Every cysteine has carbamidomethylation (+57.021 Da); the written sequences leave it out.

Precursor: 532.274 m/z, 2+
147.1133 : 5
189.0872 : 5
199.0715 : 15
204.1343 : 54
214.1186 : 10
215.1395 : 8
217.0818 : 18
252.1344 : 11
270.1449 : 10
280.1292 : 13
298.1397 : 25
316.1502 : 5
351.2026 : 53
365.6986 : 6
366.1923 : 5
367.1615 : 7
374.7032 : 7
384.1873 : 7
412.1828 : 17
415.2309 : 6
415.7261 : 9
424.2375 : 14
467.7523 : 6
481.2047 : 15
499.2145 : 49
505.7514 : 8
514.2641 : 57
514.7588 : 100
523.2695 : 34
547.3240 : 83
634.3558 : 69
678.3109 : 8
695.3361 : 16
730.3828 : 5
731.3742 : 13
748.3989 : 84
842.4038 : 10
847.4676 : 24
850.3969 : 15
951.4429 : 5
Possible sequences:
1) ESVNSPVFGK 99%
Mods: none
Elemental formula: C47H74N12O16
Theoretical neutral mass: 1062.5346 Da
Bonds covered: 8 of 9
Order taken from the database: P6-V7
Fragment matches: 147.1133: y1, 189.0872: a2, 199.0715: b2-H2O, 204.1343: y2, 214.1186: int VN, 217.0818: b2, 298.1397: b3-H2O, 316.1502: b3, 351.2026: y3, 365.6986: y7-H2O 2+, 366.1923: y7-NH3 2+, 374.7032: y7 2+, 412.1828: b4-H2O, 415.2309: y8-H2O 2+, 415.7261: y8-NH3 2+, 424.2375: y8 2+, 467.7523: y9 2+, 499.2145: b5-H2O, 523.2695: parent-H2O 2+, 547.3240: y5, 634.3558: y6, 695.3361: b7-H2O, 730.3828: y7-H2O, 731.3742: y7-NH3, 748.3989: y7, 842.4038: b8-H2O, 847.4676: y8

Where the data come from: Recorded for this sample: run type: standard. Ions fragmented via HCD. Sample: chemically synthesised peptides.